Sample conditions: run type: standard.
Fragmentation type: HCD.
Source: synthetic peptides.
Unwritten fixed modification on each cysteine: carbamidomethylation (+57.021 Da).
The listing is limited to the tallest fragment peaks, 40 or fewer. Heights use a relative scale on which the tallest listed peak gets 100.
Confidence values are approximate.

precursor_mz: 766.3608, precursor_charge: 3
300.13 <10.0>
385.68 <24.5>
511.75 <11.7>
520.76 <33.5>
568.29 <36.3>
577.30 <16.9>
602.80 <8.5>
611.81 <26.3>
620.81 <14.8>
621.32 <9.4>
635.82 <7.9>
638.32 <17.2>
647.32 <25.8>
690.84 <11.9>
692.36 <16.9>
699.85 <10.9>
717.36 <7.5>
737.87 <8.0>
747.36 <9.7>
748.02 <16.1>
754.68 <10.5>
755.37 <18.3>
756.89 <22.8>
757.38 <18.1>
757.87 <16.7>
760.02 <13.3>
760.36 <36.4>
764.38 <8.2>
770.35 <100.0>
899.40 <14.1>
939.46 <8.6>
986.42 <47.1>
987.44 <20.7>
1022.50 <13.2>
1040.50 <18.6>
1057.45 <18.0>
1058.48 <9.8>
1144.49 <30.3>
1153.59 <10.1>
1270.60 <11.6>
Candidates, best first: {"THINSLSADTLSASEPMELSGH": "90%"}
Chemical formula: C95H153N27O37S
Precursor mass error: -1.6 ppm
Intensity explained: 71%
Backbone bonds with an ion: 8 of 21
Fragment matches:
300.13 <10.0> "y3"
385.68 <24.5> "y7²⁺"
511.75 <11.7> "b10-H2O²⁺"
520.76 <33.5> "b10²⁺"
568.29 <36.3> "b11-H2O²⁺"
577.30 <16.9> "b11²⁺"
602.80 <8.5> "n/a"
611.81 <26.3> "b12-H2O²⁺"
620.81 <14.8> "b12²⁺"
621.32 <9.4> "n/a"
635.82 <7.9> "n/a"
638.32 <17.2> "n/a"
647.32 <25.8> "b13-H2O²⁺"
690.84 <11.9> "b14-H2O²⁺"
692.36 <16.9> "n/a"
699.85 <10.9> "b14²⁺"
717.36 <7.5> "n/a"
737.87 <8.0> "n/a"
747.36 <9.7> "n/a"
748.02 <16.1> "n/a"
754.68 <10.5> "n/a"
755.37 <18.3> "b15-H2O²⁺"
756.89 <22.8> "n/a"
757.38 <18.1> "n/a"
757.87 <16.7> "n/a"
760.02 <13.3> "n/a"
760.36 <36.4> "precursor-H2O³⁺"
764.38 <8.2> "b15²⁺"
770.35 <100.0> "y7"
899.40 <14.1> "y8"
939.46 <8.6> "b9"
986.42 <47.1> "y9"
987.44 <20.7> "n/a"
1022.50 <13.2> "b10-H2O"
1040.50 <18.6> "b10"
1057.45 <18.0> "y10"
1058.48 <9.8> "n/a"
1144.49 <30.3> "y11"
1153.59 <10.1> "b11"
1270.60 <11.6> "n/a"